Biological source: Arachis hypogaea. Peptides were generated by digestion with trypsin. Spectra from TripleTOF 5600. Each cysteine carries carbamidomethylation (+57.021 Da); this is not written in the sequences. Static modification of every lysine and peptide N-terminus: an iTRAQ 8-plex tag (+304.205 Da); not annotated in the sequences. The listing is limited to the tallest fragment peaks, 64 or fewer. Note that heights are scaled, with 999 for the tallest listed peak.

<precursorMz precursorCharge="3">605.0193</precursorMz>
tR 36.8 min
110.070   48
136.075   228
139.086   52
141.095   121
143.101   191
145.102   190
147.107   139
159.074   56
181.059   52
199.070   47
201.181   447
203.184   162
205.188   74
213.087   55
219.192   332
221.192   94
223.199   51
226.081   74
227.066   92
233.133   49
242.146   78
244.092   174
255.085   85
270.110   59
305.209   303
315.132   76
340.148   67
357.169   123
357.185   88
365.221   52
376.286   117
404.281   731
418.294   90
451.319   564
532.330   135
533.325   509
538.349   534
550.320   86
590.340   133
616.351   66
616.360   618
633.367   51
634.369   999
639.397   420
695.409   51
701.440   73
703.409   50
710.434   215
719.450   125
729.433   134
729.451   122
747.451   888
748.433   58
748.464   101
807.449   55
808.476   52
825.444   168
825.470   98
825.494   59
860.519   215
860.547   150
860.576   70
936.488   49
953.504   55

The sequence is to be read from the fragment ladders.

A precursor at m/z 605.0193 with charge 3+ means a neutral mass of 1812.036 Da.

y ladder, read from the C-terminal end, beginning with water plus a proton (19.018):
y1 451.319: +432.301 = K(+304.21)
y2 538.349: +87.030 = S
y3 639.397: +101.048 = T
y4 710.434: +71.037 = A
y5 825.470: +115.036 = D
Spacing between the final y ion and MH+: 987.57 = an unresolved gap

b series, N-terminal end first, starting from the mass of a proton (1.007):
b1 404.281: +403.274 = V with the terminal +304.21
b2 533.325: +129.044 = E
b3 634.369: +101.044 = T
b4 747.451: +113.082 = L/I
b5 860.547: +113.096 = L/I

From b 860.547, y 825.470 and the neutral mass: 128.03 = Q

Peptide matched to the spectrum: VETLLQDATSK, computed mass 1812.045 Da. Telling L from I takes more than these masses.

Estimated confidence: almost certain
Matched peaks:
mz,ion
244.092,int(QD)
315.132,int(QDA)
376.286,a(1)
404.281,b(1)
451.319,y(1)
533.325,b(2)
538.349,y(2)
590.340,y(8)++
616.360,b(3)-H2O
634.369,b(3)
639.397,y(3)
710.434,y(4)
729.451,b(4)-H2O
747.451,b(4)
807.449,y(5)-H2O
825.470,y(5)
860.547,b(5)
936.488,y(6)-NH3
953.504,y(6)